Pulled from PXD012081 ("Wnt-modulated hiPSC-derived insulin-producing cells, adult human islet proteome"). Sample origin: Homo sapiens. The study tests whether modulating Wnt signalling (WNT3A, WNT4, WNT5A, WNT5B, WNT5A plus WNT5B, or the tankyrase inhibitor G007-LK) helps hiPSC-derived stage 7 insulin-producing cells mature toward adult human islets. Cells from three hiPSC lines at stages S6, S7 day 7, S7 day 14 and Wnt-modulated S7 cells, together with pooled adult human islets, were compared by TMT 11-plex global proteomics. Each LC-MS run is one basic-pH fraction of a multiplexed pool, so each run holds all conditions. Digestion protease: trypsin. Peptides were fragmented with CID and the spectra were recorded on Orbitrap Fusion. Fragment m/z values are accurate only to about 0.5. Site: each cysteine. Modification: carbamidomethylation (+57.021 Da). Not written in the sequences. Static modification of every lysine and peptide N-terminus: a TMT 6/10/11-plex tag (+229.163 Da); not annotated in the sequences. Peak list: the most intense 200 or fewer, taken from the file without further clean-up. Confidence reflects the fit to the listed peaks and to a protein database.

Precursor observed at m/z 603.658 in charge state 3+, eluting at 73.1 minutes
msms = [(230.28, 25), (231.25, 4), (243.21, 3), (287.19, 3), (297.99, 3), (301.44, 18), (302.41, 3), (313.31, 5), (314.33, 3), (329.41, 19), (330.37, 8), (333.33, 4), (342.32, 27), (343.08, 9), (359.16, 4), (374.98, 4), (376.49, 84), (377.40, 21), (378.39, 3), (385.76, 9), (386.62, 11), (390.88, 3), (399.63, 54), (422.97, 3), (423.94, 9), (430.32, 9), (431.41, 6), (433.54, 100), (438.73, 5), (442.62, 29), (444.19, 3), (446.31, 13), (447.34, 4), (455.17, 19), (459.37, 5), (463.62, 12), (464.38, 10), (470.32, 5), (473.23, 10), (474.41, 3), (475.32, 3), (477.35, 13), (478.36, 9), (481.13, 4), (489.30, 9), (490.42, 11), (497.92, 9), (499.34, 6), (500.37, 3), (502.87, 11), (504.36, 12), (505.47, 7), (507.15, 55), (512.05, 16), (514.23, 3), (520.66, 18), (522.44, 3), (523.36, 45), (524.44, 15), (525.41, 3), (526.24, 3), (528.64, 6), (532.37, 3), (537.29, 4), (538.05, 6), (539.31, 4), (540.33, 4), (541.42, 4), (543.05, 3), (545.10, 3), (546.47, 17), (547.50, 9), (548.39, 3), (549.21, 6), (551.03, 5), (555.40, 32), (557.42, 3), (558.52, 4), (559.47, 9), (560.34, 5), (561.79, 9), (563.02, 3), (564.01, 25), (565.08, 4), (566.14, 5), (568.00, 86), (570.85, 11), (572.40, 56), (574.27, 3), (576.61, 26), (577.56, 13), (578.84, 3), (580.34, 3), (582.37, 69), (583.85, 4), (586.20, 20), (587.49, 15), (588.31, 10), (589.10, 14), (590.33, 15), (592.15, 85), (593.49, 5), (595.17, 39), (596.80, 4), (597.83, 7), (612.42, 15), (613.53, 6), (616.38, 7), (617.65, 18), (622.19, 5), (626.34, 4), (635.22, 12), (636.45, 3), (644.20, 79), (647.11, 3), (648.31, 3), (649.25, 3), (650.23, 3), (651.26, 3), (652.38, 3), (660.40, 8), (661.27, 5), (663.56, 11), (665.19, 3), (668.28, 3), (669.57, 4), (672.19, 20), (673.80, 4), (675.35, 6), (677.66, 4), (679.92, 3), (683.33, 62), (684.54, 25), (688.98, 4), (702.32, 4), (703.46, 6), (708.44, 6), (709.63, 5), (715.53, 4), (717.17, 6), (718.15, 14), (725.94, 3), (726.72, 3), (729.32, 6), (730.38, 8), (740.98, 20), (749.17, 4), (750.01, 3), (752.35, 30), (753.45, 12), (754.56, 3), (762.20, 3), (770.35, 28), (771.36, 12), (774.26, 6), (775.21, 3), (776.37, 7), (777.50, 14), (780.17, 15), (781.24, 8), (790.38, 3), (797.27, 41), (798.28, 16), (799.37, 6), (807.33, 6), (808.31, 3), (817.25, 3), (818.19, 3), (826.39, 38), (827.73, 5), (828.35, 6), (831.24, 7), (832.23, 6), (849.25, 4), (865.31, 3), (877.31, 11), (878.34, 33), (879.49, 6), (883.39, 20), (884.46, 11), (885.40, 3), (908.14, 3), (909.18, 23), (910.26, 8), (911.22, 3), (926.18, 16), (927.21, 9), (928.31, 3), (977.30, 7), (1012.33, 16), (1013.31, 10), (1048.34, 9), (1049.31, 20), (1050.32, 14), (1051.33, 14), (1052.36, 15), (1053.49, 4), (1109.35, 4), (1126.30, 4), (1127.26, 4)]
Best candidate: APTLASLENCM[Oxidation]K - 99%
Modifications: oxidation on M11 | Chemical formula: C71[13C]8H135N17[15N]2O24S2 | Calculated monoisotopic mass: 1807.9578 Da | Intensity explained: 24% | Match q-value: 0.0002 | Protein: Translocation protein SEC63 homolog (SEC63, Q9UGP8) | Position in protein: 357-368 | Neutral mass: 1807.952 Da
Fragment annotation:
- y3^2 or b5^2, 342.32
- b6^2, 385.76
- b7-H2O^2, 433.54
- b3, 499.34
- b8^2, 507.15
- y2, 523.36
- y2+i, 524.44
- b9^2 or y7^2, 564.01
- b4, 612.42
- b4+i, 613.53
- b10^2, 644.20
- y3, 683.33
- b6, 770.35
- b6+i, 771.36
- y4, 797.27
- y4+i, 798.28
- b7, 883.39
- b7+i, 884.46
- y5, 926.18
- y5+i, 927.21